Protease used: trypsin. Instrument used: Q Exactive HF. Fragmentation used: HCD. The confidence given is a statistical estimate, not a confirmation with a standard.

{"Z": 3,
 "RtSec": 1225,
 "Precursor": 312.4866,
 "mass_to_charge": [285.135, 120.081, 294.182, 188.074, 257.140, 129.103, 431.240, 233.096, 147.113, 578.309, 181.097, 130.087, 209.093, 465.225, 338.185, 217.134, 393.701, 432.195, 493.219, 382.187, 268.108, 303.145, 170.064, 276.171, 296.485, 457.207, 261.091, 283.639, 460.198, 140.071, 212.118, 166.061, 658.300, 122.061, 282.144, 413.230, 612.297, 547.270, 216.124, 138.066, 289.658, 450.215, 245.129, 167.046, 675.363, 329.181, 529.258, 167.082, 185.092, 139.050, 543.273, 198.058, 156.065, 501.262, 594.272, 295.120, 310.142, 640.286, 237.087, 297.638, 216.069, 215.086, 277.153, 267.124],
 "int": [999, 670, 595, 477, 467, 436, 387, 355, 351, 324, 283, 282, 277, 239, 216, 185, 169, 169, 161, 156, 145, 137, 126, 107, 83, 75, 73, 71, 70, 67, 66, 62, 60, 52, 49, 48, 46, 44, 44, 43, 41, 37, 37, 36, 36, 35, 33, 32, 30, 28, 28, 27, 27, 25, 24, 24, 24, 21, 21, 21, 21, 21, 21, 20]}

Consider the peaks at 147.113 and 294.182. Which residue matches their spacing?
Gap: 147.069 | Match: phenylalanine (F) | Residue mass: 147.068

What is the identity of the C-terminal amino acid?
The residue is lysine (K).

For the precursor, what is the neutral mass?
It comes to 934.438 Da, via (m/z − 1.00728) × 3.

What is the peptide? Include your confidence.
MEPFHFK [near certain, 99%]

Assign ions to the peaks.
147.113,y1
294.182,y2
431.240,y3
216.124,y3^2
578.309,y4
289.658,y4^2
675.363,y5
338.185,y5^2
261.091,b2
129.103,y1-18
130.087,y1-17
276.171,y2-18
277.153,y2-17
413.230,y3-18
393.701,y6-18^2
233.096,a2
382.187,internal-PFH
529.258,internal-PFHF
120.081,F immonium

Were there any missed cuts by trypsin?
No missed cleavages.